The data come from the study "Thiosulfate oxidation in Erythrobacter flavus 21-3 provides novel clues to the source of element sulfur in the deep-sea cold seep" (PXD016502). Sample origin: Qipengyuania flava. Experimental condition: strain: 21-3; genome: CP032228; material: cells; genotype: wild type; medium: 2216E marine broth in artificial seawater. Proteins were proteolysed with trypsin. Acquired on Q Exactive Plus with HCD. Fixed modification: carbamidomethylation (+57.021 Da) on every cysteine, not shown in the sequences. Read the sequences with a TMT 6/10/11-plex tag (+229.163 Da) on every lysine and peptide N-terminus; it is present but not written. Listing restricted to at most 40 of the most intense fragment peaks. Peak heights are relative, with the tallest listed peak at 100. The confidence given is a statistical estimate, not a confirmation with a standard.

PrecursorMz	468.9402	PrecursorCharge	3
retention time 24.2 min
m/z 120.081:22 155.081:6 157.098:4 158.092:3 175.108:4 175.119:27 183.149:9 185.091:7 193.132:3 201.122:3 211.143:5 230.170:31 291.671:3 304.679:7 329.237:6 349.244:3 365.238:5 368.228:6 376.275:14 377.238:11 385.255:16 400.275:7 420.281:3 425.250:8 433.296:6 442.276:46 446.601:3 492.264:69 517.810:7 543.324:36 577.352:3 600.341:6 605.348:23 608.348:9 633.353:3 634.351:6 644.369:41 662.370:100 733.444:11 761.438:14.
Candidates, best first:
* FDIGVTTGPIR - high
Modifications: only the fixed ones; Calculated mass: 1403.7976 Da; Precursor error: +0.9 ppm; Explained intensity: 84%; Bonds covered: 9 of 10; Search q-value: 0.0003; Protein match: Phosphomethylpyrimidine synthase (thiC, A0A3T1CE28); Protein's organism: Qipengyuania flava; Order not fixed by the main ion series: P9-I10
Marked peaks:
| m/z | ion |
|---|---|
| 175.119 | y(1) |
| 385.255 | y(3) |
| 193.132 | y(3)²⁺ |
| 442.276 | y(4) |
| 543.324 | y(5) |
| 644.369 | y(6) |
| 377.238 | b(1) |
| 492.264 | b(2) |
| 605.348 | b(3) |
| 662.370 | b(4) |
| 761.438 | b(5) |
| 158.092 | y(1)-NH3 |
| 368.228 | y(3)-NH3 |
| 425.250 | y(4)-NH3 |
| 349.244 | a(1) |
| 577.352 | a(3) |
| 733.444 | a(5) |
| 155.081 | internal GP |
| 157.098 | internal GV |
| 183.149 | internal PI-CO |
| 201.122 | internal VT |
| 211.143 | internal PI |
| 120.081 | imm F |
| 230.170 | tag ion |